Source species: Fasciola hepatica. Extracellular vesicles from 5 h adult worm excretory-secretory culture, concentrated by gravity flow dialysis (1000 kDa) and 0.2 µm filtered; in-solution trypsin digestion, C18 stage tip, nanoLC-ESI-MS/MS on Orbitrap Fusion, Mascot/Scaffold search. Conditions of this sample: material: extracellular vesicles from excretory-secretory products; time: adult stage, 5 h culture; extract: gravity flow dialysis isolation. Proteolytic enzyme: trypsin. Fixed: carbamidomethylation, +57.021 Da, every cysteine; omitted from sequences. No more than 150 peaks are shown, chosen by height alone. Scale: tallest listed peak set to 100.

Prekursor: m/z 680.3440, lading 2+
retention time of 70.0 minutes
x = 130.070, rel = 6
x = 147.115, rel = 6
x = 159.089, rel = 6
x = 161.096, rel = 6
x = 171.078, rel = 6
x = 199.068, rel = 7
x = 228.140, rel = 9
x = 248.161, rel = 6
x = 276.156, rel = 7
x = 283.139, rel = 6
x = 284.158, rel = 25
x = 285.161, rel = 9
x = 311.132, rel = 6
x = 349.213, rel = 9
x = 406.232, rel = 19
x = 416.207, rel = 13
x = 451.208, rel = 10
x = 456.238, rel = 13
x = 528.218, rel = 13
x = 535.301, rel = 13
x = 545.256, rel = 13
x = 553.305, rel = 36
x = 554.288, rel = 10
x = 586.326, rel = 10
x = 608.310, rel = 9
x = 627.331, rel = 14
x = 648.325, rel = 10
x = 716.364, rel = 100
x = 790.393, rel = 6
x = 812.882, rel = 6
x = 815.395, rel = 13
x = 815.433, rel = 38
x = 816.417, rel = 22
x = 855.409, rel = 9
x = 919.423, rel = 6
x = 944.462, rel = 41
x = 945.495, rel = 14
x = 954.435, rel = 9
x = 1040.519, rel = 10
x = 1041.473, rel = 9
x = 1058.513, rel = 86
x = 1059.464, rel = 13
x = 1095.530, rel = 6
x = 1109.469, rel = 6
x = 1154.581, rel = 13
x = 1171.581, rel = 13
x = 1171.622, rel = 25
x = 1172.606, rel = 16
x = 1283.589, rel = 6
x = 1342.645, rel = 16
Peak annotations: 147.115 (y1) | 171.078 (b2-H2O) | 248.161 (y2) | 284.158 (b3-H2O) | 285.161 (b3-H2O iso1) | 349.213 (y3) | 406.232 (y4) | 416.207 (b4) | 545.256 (b5) | 553.305 (y5) | 716.364 (y6) | 815.433 (y7) | 944.462 (y8) | 1040.519 (y9-H2O) | 1041.473 (y9-NH3) | 1058.513 (y9) | 1154.581 (y10-NH3) | 1171.581 (y10)
Assignment: STLNEVYFGTTK, confident, 99%
Formula: C61H94N14O21
Calculated mass: 1358.6718 Da
Cleavages seen: 10 of 11
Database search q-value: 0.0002
Protein: F-actin-capping protein subunit beta (D915_004225, A0A4E0REK6)
Organism: Fasciola hepatica
Precursor neutral mass: 1358.673 Da
Residues the ladder does not order: S1-T2